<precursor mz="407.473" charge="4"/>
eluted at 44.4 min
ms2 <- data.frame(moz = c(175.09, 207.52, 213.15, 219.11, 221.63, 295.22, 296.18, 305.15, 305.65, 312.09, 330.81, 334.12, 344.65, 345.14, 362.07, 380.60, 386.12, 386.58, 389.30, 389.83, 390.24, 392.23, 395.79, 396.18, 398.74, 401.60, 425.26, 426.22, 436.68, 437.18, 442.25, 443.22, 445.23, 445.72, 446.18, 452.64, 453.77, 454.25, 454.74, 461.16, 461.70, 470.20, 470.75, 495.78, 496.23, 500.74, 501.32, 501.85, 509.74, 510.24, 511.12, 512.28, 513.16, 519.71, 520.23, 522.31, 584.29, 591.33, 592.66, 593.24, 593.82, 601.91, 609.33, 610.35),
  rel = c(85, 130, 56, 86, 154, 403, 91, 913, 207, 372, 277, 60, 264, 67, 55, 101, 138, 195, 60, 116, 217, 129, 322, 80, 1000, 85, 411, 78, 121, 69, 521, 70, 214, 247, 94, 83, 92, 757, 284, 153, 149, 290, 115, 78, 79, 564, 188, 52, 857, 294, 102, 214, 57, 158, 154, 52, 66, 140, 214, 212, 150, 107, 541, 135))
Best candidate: (tmtpro)-HFVDSQPSIHR - 99%
Modified residues: a TMTpro tag on the N-terminus | Elemental formula: C66[13C]7H112N20[15N]2O20 | Cleavages seen: 9 of 10 | Source protein: Uricase (KY5_6544, A0A291QJ10) | Position in protein: 86-96 | Protein's organism: Streptomyces formicae | Stretches of unproven order: D4-S5
Annotation: {"y1": 175.09, "y2": 312.09, "y3": 425.26, "y3 2+": 213.15, "y4": 512.28, "y5": 609.33, "y5 2+": 305.15, "y8 2+": 470.20, "y9 2+": 519.71, "b1": 442.25, "b1 2+": 221.63, "b2 2+": 295.22, "b3 2+": 344.65, "b5 2+": 445.72, "b6 2+": 509.74, "b8 2+": 601.91, "y10-H2O 2+": 584.29, "b6-H2O 2+": 500.74, "y3 M+1": 426.22, "b1 M+1": 443.22, "y4 M+1": 513.16, "y5 M+1": 610.35}

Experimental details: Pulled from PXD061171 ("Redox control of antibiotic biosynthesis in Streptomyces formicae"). organism=Streptomyces formicae. Recorded for this sample: material: whole-cell biomass; medium: SFM agar; time: 5 days growth. The protein sample was treated with trypsin for digestion. Fragmentation: CID; instrument: Orbitrap Eclipse. Fragment m/z values are accurate only to about 0.5.